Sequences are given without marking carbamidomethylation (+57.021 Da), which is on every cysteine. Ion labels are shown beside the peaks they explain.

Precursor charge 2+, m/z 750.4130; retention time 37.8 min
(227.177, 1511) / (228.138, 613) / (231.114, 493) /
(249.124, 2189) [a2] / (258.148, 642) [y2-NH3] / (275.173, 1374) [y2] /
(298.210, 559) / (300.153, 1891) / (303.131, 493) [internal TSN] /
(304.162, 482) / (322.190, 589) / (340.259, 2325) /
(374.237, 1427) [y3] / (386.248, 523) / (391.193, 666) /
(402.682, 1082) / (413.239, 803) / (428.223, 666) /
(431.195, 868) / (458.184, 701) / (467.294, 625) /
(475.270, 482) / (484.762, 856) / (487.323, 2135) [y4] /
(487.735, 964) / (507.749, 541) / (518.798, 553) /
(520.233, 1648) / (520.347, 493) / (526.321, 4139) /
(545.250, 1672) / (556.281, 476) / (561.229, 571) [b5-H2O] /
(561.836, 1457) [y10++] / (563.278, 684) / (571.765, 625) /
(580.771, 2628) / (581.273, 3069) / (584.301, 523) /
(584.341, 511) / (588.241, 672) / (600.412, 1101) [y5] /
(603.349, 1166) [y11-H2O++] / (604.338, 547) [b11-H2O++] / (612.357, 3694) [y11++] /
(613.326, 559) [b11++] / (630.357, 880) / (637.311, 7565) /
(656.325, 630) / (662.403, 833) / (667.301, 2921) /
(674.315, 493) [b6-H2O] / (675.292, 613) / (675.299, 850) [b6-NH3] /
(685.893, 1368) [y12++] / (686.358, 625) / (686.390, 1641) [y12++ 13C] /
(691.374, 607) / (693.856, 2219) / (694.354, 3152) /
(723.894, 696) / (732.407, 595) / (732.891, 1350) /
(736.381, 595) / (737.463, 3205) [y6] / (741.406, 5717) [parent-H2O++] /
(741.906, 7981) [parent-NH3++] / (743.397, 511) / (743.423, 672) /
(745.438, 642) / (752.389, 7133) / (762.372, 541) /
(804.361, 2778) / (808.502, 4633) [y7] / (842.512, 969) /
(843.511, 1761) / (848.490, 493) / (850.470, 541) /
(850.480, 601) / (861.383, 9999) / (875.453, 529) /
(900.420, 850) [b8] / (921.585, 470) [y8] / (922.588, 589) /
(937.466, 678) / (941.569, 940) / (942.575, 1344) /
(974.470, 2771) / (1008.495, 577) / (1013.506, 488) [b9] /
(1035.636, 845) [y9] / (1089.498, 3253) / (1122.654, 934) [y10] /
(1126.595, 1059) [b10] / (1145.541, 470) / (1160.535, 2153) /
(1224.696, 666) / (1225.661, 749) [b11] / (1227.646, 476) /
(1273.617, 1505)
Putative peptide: EFTSNLAHLLVQK
Assignment confidence: 0.99
Modifications: none | Intensity explained: 33% | Observed mass: 1498.811 Da
Likely also present: ILLADIGHFESER/2 at m/z 750.39, with 227.18: b2 | 304.16: y2 | 340.26: b3 | 391.19: y3 | 520.23: y4 | 526.32: b5 | 667.30: y5 | 804.36: y6 | 861.38: y7 | 974.47: y8 | 1089.50: y9 | 1160.54: y10 | 1273.62: y11

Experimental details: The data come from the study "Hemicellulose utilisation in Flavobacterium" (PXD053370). Organism of origin: Flavobacterium sp. F52. Sample details: strain: DSM2064 (UW101); material: whole cells; medium: minimal A medium with xyloglucan. Proteins were digested with trypsin. The mass spectrometer used for acquisition was Orbitrap Fusion.